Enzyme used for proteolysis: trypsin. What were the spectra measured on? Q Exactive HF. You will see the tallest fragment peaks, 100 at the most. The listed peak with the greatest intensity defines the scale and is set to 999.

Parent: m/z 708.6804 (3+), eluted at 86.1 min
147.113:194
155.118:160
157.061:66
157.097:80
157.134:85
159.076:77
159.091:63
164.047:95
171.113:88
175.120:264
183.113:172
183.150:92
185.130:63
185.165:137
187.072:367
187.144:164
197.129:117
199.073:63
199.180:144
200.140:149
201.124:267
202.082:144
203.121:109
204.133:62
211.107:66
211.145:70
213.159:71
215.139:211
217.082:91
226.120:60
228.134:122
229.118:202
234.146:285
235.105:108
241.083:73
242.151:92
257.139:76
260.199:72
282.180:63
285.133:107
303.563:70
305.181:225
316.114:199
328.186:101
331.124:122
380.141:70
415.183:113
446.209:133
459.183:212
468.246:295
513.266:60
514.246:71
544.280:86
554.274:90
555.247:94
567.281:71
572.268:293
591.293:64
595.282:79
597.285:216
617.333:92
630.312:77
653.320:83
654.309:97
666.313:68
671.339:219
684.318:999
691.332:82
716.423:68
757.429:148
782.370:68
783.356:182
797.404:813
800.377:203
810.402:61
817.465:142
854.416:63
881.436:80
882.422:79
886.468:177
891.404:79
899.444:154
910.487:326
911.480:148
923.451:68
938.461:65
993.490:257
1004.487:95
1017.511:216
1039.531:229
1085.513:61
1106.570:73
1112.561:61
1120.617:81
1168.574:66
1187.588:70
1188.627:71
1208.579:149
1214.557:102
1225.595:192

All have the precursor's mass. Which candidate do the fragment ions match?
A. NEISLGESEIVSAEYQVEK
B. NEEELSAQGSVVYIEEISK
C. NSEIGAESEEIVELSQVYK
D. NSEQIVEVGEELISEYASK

D.

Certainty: firm
Peak identities: y1 at 147.113 | int(VG) at 157.097 | int(AS) at 159.076 | int(IS-H2O) at 183.113 | int(IV-CO) at 185.165 | int(GE) at 187.072 | int(SE-H2O) at 199.073 | int(IS) at 201.124 | b2 at 202.082 | int(VE-H2O) at 211.107 | int(IV) at 213.159 | int(SE) at 217.082 | int(VE) at 229.118 | y2 at 234.146 | int(QI) at 242.151 | y3 at 305.181 | int(GEE) at 316.114 | int(VEV) at 328.186 | b3 at 331.124 | int(EVGE) at 415.183 | b4 at 459.183 | y4 at 468.246 | b5-NH3 at 555.247 | b5 at 572.268 | y5 at 597.285 | b6-H2O at 653.320 | b6-NH3 at 654.309 | y6-H2O at 666.313 | b6 at 671.339 | y6 at 684.318 | b7-H2O at 782.370 | b7-NH3 at 783.356 | y7 at 797.404 | b7 at 800.377 | b8-H2O at 881.436 | b8-NH3 at 882.422 | b8 at 899.444 | y8 at 910.487 | b9-H2O at 938.461 | y9 at 1039.531 | b10 at 1085.513 | y10 at 1168.574 | y11-NH3 at 1208.579 | b11 at 1214.557 | y11 at 1225.595